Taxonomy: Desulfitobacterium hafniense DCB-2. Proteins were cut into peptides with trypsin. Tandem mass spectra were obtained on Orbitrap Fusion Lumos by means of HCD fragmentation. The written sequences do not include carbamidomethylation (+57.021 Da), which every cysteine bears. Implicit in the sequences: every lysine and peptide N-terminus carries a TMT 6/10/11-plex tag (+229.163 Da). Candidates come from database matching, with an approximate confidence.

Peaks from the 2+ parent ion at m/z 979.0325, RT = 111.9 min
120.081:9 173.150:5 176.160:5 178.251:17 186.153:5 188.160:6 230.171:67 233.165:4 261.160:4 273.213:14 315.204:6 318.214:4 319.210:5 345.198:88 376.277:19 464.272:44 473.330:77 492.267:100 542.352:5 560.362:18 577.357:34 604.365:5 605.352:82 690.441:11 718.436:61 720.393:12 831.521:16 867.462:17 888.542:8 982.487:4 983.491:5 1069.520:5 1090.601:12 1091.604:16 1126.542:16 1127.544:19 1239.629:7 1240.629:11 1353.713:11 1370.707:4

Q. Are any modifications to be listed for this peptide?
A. None to report.

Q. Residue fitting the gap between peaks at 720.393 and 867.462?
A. The step is 147.069; phenylalanine (F) has residue mass 147.068 and matches it.

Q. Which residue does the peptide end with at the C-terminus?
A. K, that is, lysine.

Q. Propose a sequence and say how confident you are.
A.
1) DFILLGSDFCSPK (99%)

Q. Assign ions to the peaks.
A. y1 376.277, y2 473.330, y3 560.362, y4 720.393, y5 867.462, y6 982.487, y7 1069.520, y8 1126.542, y9 1239.629, b1 345.198, b2 492.267, b3 605.352, b4 718.436, b5 831.521, b6 888.542, b8 1090.601, y3-H2O 542.352, a2 464.272, a3 577.357, a4 690.441, internal FI-CO 233.165, internal FI 261.160, immonium F 120.081, tag ion 230.171, y6 13C 983.491, b8 13C 1091.604, y8 13C 1127.544

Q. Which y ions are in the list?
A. y1, y2, y3, y4, y5, y6, y7, y8 and y9.

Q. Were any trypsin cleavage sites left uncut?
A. Missed cleavages: none.

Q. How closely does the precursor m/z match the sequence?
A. theoretical_mz=979.0289; error=+3.7 ppm.